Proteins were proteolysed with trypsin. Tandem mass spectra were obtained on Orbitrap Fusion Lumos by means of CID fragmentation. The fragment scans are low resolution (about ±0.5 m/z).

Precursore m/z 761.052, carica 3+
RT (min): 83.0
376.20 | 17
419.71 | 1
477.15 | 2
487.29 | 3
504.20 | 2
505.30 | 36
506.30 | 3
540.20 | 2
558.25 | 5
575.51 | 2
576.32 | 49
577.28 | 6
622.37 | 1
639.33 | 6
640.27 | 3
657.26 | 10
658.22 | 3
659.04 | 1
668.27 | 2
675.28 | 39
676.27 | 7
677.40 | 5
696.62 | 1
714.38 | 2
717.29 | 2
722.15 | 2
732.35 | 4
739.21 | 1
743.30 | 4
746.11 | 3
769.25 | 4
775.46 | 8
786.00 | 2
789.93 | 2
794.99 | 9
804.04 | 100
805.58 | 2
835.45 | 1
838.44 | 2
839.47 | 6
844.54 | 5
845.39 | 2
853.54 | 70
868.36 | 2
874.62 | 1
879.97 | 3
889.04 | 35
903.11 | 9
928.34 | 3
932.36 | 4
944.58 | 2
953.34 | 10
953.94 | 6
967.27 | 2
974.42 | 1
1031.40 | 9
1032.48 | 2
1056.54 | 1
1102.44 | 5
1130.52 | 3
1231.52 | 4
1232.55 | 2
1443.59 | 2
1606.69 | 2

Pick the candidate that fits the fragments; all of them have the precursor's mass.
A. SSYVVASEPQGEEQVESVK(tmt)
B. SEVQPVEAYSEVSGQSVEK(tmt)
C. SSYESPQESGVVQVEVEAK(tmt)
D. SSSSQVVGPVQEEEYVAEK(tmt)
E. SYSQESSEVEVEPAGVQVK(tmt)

D, that is, SSSSQVVGPVQEEEYVAEK(tmt).

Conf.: very strong
What each peak is:
804.04: y12(2+) or b15(2+)
853.54: y13(2+) or b16(2+)
576.32: y3
675.28: b7
505.30: y2
889.04: b17(2+)
376.20: y1
657.26: b7-H2O
953.34: b18(2+)
794.99: b15-H2O(2+) or y12-H2O(2+)
903.11: y14(2+)
775.46: y11(2+)
676.27: b7 M+1
577.28: y3 M+1
732.35: b8
658.22: b7-H2O M+1
506.30: y2 M+1
879.97: b17-H2O(2+)
928.34: b10
487.29: y2-H2O
967.27: y15(2+)
1443.59: b14
838.44: y5
477.15: b5
1056.54: b11